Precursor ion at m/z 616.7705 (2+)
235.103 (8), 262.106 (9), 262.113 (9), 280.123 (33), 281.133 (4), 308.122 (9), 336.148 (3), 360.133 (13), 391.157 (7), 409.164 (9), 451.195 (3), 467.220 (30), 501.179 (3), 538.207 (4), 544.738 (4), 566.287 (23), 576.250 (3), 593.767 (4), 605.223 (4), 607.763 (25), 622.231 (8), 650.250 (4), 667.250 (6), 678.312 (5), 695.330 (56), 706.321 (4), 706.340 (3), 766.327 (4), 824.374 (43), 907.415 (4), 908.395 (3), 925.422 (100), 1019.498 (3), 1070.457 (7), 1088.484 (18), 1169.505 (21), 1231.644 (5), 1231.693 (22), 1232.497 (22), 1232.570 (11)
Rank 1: (+57.02)-SYTEEVYER (confidence 80%)
Precursor neutral mass: 1231.526 Da
Identified fragments: 467.22 (y3), 566.29 (y4), 695.33 (y5), 824.37 (y6), 925.42 (y7), 1088.48 (y8), 544.74 (y8 2+), 308.12 (b2), 409.16 (b3), 538.21 (b4), 667.25 (b5), 766.33 (b6), 678.31 (y5-NH3), 907.42 (y7-H2O), 908.40 (y7-NH3), 1070.46 (y8-H2O), 391.16 (b3-H2O), 280.12 (a2), 607.76 (precursor-H2O 2+)

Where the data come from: The digestion used trypsin.